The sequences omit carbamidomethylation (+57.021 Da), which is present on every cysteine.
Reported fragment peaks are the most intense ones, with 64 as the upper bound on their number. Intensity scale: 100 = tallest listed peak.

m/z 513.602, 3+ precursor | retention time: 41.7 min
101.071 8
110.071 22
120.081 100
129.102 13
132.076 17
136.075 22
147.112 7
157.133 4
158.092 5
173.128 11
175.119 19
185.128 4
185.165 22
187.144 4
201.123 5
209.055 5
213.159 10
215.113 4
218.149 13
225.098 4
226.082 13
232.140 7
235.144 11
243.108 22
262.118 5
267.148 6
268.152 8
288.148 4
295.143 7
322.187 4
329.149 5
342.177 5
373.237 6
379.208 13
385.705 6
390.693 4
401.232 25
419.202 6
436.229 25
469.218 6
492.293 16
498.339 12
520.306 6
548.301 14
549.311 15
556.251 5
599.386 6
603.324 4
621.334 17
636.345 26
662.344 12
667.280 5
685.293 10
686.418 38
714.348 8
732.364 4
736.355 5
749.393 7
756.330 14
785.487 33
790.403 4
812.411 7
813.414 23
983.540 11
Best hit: RMLFNQQELFGR - 99%
Chemical formula: C68H107N21O18S
Monoisotopic mass: 1537.7824 Da
Share of listed intensity explained: 36%
Bond coverage: 10 of 11
Precursor neutral mass: 1537.784 Da
Peak annotations: 175.119 (y1 +R) | 232.140 (y2 +G) | 379.208 (y3 +F) | 492.293 (y4 +L) | 621.334 (y5 +E) | 749.393 (y6 +Q) | 288.148 (b2 +RM) | 401.232 (b3 +L) | 201.123 (b3 2+) | 548.301 (b4 +F) | 662.344 (b5 +N) | 790.403 (b6 +Q) | 158.092 (y1-NH3) | 215.113 (y2-NH3) | 603.324 (y5-H2O) | 732.364 (y6-NH3) | 373.237 (a3) | 520.306 (a4) | 101.071 (immonium Q) | 120.081 (immonium F)

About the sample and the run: Digest: trypsin. MS/MS acquired on Q Exactive HF-X.